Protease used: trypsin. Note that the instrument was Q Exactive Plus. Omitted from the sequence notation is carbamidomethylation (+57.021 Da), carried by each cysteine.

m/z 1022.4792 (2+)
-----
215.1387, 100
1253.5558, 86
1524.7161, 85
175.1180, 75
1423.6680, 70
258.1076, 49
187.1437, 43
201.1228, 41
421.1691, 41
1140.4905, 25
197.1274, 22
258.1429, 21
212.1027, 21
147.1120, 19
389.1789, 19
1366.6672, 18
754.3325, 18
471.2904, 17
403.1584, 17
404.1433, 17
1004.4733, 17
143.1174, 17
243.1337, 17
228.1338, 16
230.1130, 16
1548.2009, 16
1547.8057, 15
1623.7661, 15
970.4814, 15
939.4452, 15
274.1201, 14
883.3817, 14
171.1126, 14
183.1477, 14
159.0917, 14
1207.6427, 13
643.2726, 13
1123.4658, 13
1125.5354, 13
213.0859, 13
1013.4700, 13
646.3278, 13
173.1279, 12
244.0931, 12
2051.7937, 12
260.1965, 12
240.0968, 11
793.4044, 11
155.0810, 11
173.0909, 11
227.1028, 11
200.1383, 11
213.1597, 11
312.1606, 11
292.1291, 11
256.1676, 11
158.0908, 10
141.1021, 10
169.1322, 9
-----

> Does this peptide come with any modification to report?
No modifications to list.

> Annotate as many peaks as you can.
y1 +R 175.1180
y6 754.3325
y7 +E 883.3817
y9 +QE 1140.4905
y10 +I 1253.5558
y11 +I 1366.6672
y12 +G 1423.6680
y13 +T 1524.7161
y14 +V 1623.7661
b2 +QE 258.1076
b3 +Y 421.1691
y1-NH3 158.0908
y9-NH3 1123.4658
b2-H2O 240.0968
b3-H2O 403.1584
b3-NH3 404.1433
a2 230.1130
precursor-H2O++ 1013.4700
int(GI-CO) 143.1174
int(GI) 171.1126
int(VT-CO) 173.1279
int(VT) 201.1228
int(VTG) 258.1429

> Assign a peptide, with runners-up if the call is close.
QEYVTGIIQEEEESFSR
Assignment confidence: confident, 99%

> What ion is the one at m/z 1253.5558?
The ion observed at m/z 1253.5558 is y10. It represents the last 10 residues (IQEEEESFSR), charge 1+.

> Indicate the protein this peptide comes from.
Alanine--tRNA ligase (PTTT1_LOCUS14719, A0A8J9T9Q1), residues 180 to 196.

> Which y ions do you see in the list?
y1, y6, y7, y9, y10, y11, y12, y13 and y14.

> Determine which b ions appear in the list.
b2 and b3.